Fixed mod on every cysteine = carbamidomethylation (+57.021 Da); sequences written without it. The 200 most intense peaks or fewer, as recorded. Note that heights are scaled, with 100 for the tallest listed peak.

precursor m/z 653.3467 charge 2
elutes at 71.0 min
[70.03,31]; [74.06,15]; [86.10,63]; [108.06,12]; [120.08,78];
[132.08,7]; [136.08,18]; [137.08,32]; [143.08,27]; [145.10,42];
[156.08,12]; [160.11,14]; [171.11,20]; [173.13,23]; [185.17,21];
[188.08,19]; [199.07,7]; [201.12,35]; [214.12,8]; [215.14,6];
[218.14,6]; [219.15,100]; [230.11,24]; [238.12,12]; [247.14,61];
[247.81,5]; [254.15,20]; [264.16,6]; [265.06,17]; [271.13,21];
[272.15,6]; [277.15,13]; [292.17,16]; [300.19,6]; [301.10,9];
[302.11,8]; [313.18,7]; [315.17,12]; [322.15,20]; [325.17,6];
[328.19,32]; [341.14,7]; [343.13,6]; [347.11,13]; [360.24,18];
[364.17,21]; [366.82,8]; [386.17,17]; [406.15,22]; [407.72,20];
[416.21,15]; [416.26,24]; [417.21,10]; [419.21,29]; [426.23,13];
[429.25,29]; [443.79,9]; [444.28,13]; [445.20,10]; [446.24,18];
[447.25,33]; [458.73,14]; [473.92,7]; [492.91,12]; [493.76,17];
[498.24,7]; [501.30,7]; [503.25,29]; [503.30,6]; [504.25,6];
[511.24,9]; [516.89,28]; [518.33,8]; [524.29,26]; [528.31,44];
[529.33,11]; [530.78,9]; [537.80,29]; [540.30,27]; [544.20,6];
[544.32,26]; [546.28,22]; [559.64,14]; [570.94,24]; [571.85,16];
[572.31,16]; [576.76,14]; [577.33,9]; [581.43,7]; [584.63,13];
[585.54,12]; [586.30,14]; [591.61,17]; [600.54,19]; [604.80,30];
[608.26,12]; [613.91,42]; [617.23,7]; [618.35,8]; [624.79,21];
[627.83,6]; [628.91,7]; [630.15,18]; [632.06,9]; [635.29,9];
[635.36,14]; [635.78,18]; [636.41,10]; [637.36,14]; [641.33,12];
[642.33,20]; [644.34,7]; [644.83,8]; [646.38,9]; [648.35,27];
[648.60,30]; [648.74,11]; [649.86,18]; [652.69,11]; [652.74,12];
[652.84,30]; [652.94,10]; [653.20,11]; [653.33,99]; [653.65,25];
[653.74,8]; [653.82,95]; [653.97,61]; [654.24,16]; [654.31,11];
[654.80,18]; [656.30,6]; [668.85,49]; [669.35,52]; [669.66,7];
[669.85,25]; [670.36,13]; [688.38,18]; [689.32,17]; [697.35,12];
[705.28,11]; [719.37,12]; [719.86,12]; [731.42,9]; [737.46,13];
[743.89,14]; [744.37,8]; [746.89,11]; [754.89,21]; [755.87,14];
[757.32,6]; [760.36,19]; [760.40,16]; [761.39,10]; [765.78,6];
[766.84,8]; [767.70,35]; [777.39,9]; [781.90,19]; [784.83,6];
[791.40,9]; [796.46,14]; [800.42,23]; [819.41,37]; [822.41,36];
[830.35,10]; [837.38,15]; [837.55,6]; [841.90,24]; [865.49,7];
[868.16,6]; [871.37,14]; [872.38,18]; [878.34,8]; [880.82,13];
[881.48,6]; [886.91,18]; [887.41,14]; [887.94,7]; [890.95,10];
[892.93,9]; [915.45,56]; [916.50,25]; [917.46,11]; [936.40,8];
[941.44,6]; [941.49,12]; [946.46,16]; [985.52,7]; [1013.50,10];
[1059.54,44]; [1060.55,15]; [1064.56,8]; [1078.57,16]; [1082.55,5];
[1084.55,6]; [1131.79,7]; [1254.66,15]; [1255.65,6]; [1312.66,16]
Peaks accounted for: y4 416.21 | y5 503.25 | y6 689.32 | y7 760.36 | y9 946.46 | y10 1059.54 | b2 247.14 | b3 360.24 | b4 447.25 | b4-H2O 429.25 | b5-H2O 528.31 | b10-H2O 1084.55 | a2 219.15 | precursor-H2O^2+ 644.34 | precursor-NH3^2+ 644.83 | VLS internal 300.19 | L/I immonium 86.10 | F immonium 120.08
Peptide call: FVLSVAWSPDGK 99%
Modifications: none
Molecular formula: C62H92N14O17
Precursor mass error: +1.8 ppm
Bonds covered: 7 of 11
Precursor neutral mass: 1304.679 Da
Residues the ladder does not order: F1-V2, P9-K12

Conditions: Species of origin: Morus alba. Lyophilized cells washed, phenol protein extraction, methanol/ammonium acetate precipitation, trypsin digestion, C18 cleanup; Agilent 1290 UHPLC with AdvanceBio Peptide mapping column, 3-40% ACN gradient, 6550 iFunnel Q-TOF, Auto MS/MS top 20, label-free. Sample details: material: suspension culture cells; extract: total protein, phenol extraction, tryptic digest; time: 72 h. Enzymatic digestion was performed using trypsin. Recorded with CID fragmentation (instrument: 6550 iFunnel Q-TOF LC/MS).